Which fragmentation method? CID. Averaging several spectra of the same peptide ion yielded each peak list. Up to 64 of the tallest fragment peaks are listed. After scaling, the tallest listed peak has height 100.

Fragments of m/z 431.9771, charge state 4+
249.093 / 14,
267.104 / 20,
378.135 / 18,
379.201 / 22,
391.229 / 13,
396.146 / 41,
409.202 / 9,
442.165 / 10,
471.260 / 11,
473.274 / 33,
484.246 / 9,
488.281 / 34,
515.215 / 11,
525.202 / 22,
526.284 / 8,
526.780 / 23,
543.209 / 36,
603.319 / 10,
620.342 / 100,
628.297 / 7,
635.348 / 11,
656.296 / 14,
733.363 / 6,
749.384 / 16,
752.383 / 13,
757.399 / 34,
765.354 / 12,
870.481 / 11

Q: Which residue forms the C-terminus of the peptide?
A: Arginine (R)

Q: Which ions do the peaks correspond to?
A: y4 473.274 | y5 620.342 | y6 757.399 | y6²⁺ 379.201 | y7 870.481 | y8²⁺ 471.260 | b2 267.104 | b3 396.146 | b4 543.209 | b5 656.296 | y5-NH3 603.319 | y9-NH3²⁺ 526.780 | b2-H2O 249.093 | b3-H2O 378.135 | b4-H2O 525.202 | a4 515.215 | a5 628.297

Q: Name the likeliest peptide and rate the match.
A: EHEFLQALHFNAIR
Conf.: 99%

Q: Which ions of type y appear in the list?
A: y4, y5, y6, y7 and y8.